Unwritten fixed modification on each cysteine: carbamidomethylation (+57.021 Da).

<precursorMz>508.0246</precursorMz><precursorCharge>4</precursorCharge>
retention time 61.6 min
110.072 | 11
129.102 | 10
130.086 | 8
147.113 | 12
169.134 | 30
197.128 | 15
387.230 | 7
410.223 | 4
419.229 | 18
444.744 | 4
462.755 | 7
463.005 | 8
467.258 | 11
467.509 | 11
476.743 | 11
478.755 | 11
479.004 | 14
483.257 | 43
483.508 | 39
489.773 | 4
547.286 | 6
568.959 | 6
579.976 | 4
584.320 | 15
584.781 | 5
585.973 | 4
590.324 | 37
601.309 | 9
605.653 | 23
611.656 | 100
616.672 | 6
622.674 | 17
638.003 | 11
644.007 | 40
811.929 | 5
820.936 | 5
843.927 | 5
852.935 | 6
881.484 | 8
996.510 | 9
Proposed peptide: VPPRLQAVTDDHIRM(+15.99)HK
ID confidence: very likely
Competing matches: none
Elemental formula: C87H145N29O25S
Theoretical neutral mass: 2028.0687 Da
Precursor error: +0.3 ppm
Explained intensity: 59%
Protein: Flavin reductase (NADPH) (BLVRB, P30043)
Organism: Homo sapiens
Observed mass: 2028.069 Da
Residues whose order the peaks leave open: P3-V8, T9-D10, H12-H16
Peaks accounted for:
- y15 3+, 611.656
- y16 4+, 483.257
- y16 3+, 644.007
- y16 4+ isotope, 483.508
- a2, 169.134
- y6 2+, 419.229
- b2, 197.128
- y1, 147.113
- y7 2+, 476.743
- imm. H, 110.072
- y1-H2O, 129.102
- y1-NH3, 130.086
- y6-CH4SO 2+, 387.230
- y9 2+, 584.781
- y7-CH4SO 2+, 444.744

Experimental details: Organism(s): Homo sapiens. Sample details: method: Q Exactive, LC-MS/MS. Proteins were digested with trypsin. Precursor fragmentation: HCD.